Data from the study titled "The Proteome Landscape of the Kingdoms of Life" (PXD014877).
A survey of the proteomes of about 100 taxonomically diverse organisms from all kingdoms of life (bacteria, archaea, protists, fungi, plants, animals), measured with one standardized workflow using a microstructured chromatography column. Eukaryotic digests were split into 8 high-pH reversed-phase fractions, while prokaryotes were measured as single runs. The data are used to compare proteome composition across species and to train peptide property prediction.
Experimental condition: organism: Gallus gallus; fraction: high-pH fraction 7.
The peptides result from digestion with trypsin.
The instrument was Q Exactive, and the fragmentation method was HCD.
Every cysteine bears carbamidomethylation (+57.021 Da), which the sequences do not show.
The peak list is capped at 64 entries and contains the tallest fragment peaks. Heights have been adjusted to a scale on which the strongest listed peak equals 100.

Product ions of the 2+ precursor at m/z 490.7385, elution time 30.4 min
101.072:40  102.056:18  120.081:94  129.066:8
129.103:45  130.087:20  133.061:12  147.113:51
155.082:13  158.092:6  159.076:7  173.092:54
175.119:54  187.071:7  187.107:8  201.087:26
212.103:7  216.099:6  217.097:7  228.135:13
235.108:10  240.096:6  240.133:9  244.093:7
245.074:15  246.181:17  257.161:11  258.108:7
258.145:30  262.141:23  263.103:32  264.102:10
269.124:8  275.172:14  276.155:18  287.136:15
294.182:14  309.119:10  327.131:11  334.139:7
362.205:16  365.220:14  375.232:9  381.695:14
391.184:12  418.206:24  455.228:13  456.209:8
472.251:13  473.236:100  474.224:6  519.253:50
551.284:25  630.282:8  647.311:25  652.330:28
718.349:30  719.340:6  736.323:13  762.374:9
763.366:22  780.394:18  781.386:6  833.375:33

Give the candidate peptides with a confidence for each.
* AEQTGEAFK | high

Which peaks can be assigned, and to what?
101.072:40[imm Q]  102.056:18[imm E]  120.081:94[imm F]  129.066:8[?]
129.103:45[y1-H2O]  130.087:20[y1-NH3]  133.061:12[?]  147.113:51[y1]
155.082:13[?]  158.092:6[?]  159.076:7[?]  173.092:54[a2]
175.119:54[?]  187.071:7[?]  187.107:8[?]  201.087:26[b2]
212.103:7[?]  216.099:6[?]  217.097:7[?]  228.135:13[?]
235.108:10[?]  240.096:6[internal GEA-H2O]  240.133:9[?]  244.093:7[?]
245.074:15[?]  246.181:17[?]  257.161:11[?]  258.108:7[internal GEA]
258.145:30[?]  262.141:23[?]  263.103:32[?]  264.102:10[?]
269.124:8[internal QTG-H2O]  275.172:14[?]  276.155:18[?]  287.136:15[internal QTG]
294.182:14[y2]  309.119:10[?]  327.131:11[?]  334.139:7[?]
362.205:16[?]  365.220:14[y3]  375.232:9[?]  381.695:14[y7-H2O(2+)]
391.184:12[?]  418.206:24[?]  455.228:13[y8(2+)]  456.209:8[?]
472.251:13[?]  473.236:100[?]  474.224:6[?]  519.253:50[?]
551.284:25[y5]  630.282:8[?]  647.311:25[?]  652.330:28[y6]
718.349:30[?]  719.340:6[?]  736.323:13[?]  762.374:9[y7-H2O]
763.366:22[y7-NH3]  780.394:18[y7]  781.386:6[?]  833.375:33[?]

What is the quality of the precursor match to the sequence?
Expected m/z 490.7378; deviation +1.4 ppm.

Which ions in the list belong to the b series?
b2.